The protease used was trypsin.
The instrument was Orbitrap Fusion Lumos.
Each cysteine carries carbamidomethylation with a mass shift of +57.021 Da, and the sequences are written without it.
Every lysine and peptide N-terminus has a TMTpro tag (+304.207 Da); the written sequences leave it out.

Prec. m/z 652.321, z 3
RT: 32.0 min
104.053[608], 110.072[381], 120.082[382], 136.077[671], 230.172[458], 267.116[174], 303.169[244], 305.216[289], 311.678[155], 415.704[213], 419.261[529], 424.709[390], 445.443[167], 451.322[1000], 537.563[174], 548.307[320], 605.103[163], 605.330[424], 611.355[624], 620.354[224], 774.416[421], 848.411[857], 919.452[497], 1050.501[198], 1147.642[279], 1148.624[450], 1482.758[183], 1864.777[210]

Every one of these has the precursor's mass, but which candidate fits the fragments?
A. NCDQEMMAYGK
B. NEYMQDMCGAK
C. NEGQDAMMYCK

Candidate C. A count of matched b and y ions gives 2 for A, 3 for B and 9 for C.

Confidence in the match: high
Fragment matches:
104.05: Imm-M
136.08: Imm-Y
305.22: whole tag
419.26: b1
451.32: y1
548.31: b2
605.33: b3
611.36: y2
774.42: y3
848.41: b5
919.45: b6
1050.50: b7